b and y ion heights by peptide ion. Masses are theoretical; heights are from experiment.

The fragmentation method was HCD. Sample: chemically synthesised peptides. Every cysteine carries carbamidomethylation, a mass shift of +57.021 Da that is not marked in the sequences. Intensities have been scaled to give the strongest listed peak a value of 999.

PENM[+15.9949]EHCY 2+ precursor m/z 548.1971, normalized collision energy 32
* 182.081/757 <y1>
* 227.103/787 <b2>
* 341.146/182 <b3>
* 342.112/999 <y2>
* 377.645/333 <b6++>
* 435.149/91 <y6++>
* 457.660/818 <b7++>
* 479.171/394 <y3>
* 488.181/61 <b4>
* 608.213/91 <y4>
* 617.224/212 <b5>
* 754.282/726 <b6>
* 869.292/848 <y6>
* 998.334/666 <y7>

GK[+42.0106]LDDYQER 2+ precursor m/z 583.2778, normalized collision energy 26
* 175.119/40 <y1>
* 228.134/749 <b2>
* 304.162/40 <y2>
* 341.218/140 <b3>
* 432.220/50 <y3>
* 456.245/20 <b4>
* 469.714/10 <y7++>
* 554.767/60 <y8++>
* 571.272/10 <b5>
* 595.283/110 <y4>
* 710.310/150 <y5>
* 734.336/10 <b6>
* 825.337/619 <y6>
* 938.421/999 <y7>

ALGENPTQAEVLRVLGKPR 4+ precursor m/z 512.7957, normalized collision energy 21
* 185.128/180 <b2>
* 242.150/10 <b3>
* 371.193/20 <b4>
* 413.275/20 <y7++>
* 455.949/20 <y12+++>
* 457.288/10 <y4>
* 469.817/10 <y8++>
* 485.235/20 <b5>
* 519.351/30 <y9++>
* 521.982/130 <y14+++>
* 559.997/210 <y15+++>
* 583.872/40 <y10++>
* 603.011/30 <y16+++>
* 619.391/110 <y11++>
* 622.018/999 <y17+++>
* 659.713/50 <y18+++>
* 683.420/120 <y12++>
* 733.944/10 <y13++>
* 782.470/120 <y14++>
* 839.492/40 <y15++>

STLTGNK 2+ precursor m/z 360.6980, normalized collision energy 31
* 147.113/350 <y1>
* 189.087/350 <b2>
* 261.156/240 <y2>
* 266.658/10 <y5++>
* 318.177/500 <y3>
* 419.225/999 <y4>
* 532.309/599 <y5>
* 633.357/60 <y6>